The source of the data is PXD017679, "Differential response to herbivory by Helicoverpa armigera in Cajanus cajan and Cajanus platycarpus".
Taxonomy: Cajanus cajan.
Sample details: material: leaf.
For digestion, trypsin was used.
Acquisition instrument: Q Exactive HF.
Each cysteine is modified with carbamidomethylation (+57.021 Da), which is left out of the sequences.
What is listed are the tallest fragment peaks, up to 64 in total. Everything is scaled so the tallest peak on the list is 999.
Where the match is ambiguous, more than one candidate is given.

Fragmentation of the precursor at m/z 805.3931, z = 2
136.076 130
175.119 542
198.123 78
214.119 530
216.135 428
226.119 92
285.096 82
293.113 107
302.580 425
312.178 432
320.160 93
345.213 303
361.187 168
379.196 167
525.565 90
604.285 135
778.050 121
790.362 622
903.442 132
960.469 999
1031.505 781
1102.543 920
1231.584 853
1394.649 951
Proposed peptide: SKYEAAGIWYEHR, secure
Modifications: none
Elemental formula: C74H104N20O21
Monoisotopic mass: 1608.7685 Da
Precursor error: +2.0 ppm
Matched intensity: 81%
Backbone bonds with an ion: 10 of 12
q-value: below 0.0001
Source protein: Isocitrate dehydrogenase [NADP] (KK1_029958, A0A151S0R4)
Species: Cajanus cajan
Precursor neutral mass: 1608.772 Da
Stretches of unproven order: S1-K2, Y10-E11
Peak assignments: imm Y 136.076, y1 175.119, b2-H2O 198.123, b2 216.135, YE internal 293.113, y2 312.178, b3-H2O 361.187, b3 379.196, y4 604.285, y5 790.362, y6 903.442, y7 960.469, y8 1031.505, y9 1102.543, y10 1231.584, y11 1394.649